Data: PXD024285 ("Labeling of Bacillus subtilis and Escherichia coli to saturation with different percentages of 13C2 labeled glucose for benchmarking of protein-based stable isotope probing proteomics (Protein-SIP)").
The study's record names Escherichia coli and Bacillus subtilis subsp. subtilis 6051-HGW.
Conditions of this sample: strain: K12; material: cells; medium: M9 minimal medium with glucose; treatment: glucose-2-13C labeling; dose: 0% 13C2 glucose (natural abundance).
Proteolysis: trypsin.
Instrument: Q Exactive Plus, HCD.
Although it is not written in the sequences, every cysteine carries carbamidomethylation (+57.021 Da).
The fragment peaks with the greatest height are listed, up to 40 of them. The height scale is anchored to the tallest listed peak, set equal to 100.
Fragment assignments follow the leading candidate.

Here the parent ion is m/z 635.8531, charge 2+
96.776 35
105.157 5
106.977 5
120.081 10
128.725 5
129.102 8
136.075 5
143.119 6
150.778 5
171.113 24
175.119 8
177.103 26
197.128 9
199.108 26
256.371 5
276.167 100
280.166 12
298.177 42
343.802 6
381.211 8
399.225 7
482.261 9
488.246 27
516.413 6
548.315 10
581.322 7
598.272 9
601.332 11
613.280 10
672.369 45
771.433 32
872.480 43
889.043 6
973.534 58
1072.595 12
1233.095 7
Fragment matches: 171.113: a(2), 175.119: y(1), 197.128: internal PV, 199.108: b(2), 276.167: y(2), 280.166: b(3)-H2O, 298.177: b(3), 381.211: b(4)-H2O, 399.225: b(4), 482.261: b(5)-H2O, 488.246: y(4), 601.332: y(5), 672.369: y(6), 771.433: y(7), 872.480: y(8), 973.534: y(9), 1072.595: y(10)
Sequence: TPVTTVAIPDTR, probability 0.99
Modifications: none
Elemental formula: C55H95N15O19
Monoisotopic mass: 1269.6929 Da
Error: -1.0 ppm
Backbone bonds with an ion: 9 of 11
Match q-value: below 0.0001
Source protein: ATP-dependent DNA helicase RecG (recG, Q8XD86)
Residues: 456-467
Observed mass: 1269.692 Da
Order taken from the database: T1-P2, P9-D10